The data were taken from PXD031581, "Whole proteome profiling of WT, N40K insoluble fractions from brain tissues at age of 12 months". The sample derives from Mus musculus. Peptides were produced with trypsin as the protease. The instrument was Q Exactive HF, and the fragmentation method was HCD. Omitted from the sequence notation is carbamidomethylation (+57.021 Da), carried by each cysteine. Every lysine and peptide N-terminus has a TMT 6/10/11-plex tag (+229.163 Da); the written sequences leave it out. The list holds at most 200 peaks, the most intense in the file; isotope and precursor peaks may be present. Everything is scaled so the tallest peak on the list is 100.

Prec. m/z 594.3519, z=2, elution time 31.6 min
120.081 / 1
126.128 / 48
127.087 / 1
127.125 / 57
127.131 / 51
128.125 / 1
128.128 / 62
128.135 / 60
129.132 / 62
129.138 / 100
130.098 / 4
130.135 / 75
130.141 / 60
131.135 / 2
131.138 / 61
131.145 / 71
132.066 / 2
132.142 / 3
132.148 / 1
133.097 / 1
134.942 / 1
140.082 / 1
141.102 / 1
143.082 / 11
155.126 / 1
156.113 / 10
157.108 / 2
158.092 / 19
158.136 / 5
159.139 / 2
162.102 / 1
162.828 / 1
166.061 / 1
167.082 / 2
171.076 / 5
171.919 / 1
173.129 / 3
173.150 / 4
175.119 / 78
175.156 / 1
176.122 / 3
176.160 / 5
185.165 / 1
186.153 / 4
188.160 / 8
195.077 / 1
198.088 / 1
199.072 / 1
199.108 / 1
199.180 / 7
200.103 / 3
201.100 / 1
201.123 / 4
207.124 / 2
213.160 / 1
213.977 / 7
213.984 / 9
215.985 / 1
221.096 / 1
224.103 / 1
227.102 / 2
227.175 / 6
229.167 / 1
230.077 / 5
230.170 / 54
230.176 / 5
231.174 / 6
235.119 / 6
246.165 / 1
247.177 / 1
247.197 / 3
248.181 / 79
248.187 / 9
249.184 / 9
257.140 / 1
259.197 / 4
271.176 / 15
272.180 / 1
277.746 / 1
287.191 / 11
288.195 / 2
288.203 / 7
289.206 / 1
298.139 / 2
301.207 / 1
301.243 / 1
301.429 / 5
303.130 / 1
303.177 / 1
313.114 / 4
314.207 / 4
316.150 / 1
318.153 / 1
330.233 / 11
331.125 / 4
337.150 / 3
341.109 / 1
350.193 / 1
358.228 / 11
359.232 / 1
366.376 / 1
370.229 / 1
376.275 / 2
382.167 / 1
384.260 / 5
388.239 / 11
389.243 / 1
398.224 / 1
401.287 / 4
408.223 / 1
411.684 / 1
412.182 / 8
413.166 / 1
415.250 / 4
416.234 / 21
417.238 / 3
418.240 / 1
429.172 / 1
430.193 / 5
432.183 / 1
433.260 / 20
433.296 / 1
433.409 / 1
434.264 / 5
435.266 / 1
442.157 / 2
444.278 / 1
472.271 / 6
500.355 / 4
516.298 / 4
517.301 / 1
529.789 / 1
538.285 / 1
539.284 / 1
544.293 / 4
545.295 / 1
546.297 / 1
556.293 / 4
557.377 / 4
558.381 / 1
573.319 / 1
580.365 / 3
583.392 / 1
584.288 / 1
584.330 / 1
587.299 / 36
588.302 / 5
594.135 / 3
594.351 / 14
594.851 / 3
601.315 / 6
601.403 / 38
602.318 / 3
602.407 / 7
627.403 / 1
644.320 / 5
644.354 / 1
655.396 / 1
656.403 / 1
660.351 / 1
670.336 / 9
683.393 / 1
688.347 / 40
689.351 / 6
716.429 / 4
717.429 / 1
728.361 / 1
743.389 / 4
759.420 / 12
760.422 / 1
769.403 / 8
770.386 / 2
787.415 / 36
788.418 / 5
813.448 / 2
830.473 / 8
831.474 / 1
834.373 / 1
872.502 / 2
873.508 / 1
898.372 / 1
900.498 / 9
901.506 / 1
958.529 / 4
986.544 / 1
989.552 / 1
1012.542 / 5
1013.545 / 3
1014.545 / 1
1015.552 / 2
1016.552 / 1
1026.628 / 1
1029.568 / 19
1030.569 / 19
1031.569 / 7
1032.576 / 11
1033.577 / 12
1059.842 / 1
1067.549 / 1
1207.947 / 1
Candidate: QNDTVILR
P(correct): 0.99
Next best: -
Modified residues: only the fixed ones | Formula: C48[13C]4H91N14[15N]O16 | Calculated mass: 1186.6873 Da | Bonds covered: 7 of 7 | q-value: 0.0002 | Taxon: Mus musculus
Ions assigned: [(126.128, "reporter ion"), (127.125, "reporter ion"), (127.131, "reporter ion"), (128.125, "reporter ion"), (128.128, "reporter ion"), (128.135, "reporter ion"), (129.132, "reporter ion"), (129.138, "reporter ion"), (130.135, "reporter ion"), (130.141, "reporter ion"), (131.135, "reporter ion"), (131.138, "reporter ion"), (131.145, "reporter ion"), (132.142, "reporter ion iso1"), (132.148, "reporter ion iso1"), (157.108, "y1-H2O"), (158.092, "y1-NH3"), (173.129, "int TV-CO"), (175.119, "y1"), (176.122, "y1 iso1"), (185.165, "int VI-CO"), (199.180, "int IL-CO"), (201.123, "int TV"), (213.160, "int VI"), (227.175, "int IL"), (230.077, "int ND"), (230.170, "cleaved tag"), (231.174, "cleaved tag iso1"), (271.176, "y2-NH3"), (272.180, "y2-NH3 iso1"), (288.203, "y2"), (289.206, "y2 iso1"), (298.139, "int DTV-H2O"), (301.207, "y5 2+"), (313.114, "int NDT-H2O"), (314.207, "int TVI"), (316.150, "int DTV"), (330.233, "a1"), (331.125, "int NDT"), (358.228, "b1"), (359.232, "b1 iso1"), (384.260, "y3-NH3"), (401.287, "y3"), (430.193, "int NDTV"), (444.278, "a2"), (472.271, "b2"), (500.355, "y4"), (583.392, "y5-H2O"), (587.299, "b3"), (588.302, "b3 iso1"), (594.351, "prec 2+"), (594.851, "prec 2+ iso1"), (601.403, "y5"), (602.407, "y5 iso1"), (660.351, "a4"), (670.336, "b4-H2O"), (688.347, "b4"), (689.351, "b4 iso1"), (716.429, "y6"), (717.429, "y6 iso1"), (759.420, "a5"), (760.422, "a5 iso1"), (769.403, "b5-H2O"), (770.386, "b5-NH3"), (787.415, "b5"), (788.418, "b5 iso1"), (813.448, "y7-NH3"), (830.473, "y7"), (831.474, "y7 iso1"), (872.502, "a6"), (873.508, "a6 iso1"), (900.498, "b6"), (901.506, "b6 iso1")]